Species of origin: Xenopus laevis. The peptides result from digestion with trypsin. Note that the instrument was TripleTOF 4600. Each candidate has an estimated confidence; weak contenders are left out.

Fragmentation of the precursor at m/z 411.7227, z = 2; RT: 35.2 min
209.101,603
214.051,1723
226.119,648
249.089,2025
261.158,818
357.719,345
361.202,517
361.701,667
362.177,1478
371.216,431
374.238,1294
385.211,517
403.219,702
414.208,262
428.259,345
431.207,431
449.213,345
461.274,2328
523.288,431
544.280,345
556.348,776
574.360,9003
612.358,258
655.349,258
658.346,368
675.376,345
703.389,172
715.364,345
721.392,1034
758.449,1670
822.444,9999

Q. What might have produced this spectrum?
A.
  TM(+15.99)LSLNK	0.99

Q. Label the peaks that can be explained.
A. 822.444 is precursor | 574.360 is y5 | 461.274 is y4 | 249.089 is b2 | 362.177 is b3 | 374.238 is y3 | 721.392 is y6 | 261.158 is y2 | 556.348 is y5-H2O | 403.219 is precursor-NH3++ | 361.202 is y6++ | 385.211 is b4-CH4SO | 449.213 is b4 | 544.280 is b5-H2O | 703.389 is y6-H2O

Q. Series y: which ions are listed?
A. y2, y3, y4, y5 and y6.

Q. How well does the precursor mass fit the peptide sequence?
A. Theoretical m/z = 411.7231, thus error = -1.0 ppm.

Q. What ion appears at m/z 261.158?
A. The signal at m/z 261.158 corresponds to y2, namely the last 2 residues (NK), charge 1+.

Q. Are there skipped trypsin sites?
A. No.